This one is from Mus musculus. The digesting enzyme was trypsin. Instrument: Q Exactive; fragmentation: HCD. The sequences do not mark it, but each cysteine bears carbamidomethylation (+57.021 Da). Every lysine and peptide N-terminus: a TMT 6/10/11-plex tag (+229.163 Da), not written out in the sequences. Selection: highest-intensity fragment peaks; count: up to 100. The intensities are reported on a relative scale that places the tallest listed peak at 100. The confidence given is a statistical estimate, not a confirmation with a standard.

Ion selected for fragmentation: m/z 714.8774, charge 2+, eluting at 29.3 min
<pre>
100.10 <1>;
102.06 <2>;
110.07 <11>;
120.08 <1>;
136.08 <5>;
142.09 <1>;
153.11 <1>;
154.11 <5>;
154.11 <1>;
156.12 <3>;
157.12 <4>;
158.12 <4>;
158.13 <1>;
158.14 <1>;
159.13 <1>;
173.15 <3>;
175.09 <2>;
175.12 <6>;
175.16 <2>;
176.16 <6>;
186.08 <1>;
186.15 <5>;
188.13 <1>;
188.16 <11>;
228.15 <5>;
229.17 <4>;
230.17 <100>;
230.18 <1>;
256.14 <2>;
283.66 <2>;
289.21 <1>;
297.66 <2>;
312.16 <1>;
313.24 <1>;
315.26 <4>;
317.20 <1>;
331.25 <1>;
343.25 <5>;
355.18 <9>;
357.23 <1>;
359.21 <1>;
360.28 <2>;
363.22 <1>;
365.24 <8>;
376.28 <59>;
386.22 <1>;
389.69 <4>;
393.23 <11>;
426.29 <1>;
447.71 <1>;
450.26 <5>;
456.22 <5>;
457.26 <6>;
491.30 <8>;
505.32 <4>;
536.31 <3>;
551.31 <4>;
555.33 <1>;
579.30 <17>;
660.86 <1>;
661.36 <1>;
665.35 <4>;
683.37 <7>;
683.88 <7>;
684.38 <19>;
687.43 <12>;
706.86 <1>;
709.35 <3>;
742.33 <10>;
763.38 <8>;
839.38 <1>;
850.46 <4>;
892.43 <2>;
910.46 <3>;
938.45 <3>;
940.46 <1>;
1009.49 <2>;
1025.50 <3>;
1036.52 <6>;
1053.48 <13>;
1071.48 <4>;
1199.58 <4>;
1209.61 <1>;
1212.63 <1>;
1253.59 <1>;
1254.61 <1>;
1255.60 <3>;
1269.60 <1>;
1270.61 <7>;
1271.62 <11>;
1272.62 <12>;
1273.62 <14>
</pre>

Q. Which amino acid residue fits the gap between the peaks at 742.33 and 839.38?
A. The gap is 97.05, which matches proline (P), residue mass 97.05.

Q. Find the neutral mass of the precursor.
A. M = (m/z − 1.00728) × 2 = 1427.740 Da.

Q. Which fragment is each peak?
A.
y1	376.28
y2	491.30
y4	687.43
y5	850.46
y7	1036.52
b1	393.23
b2	450.26
b3	579.30
b4	742.33
b5	839.38
b6	938.45
b7	1053.48
a1	365.24
a3	551.31
a6	910.46
internal-PVD	312.16
Imm-E	102.06
Imm-Y	136.08
tag ion	230.17

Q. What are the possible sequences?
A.
#1 YGEM[Dioxidation]PVDK (probable)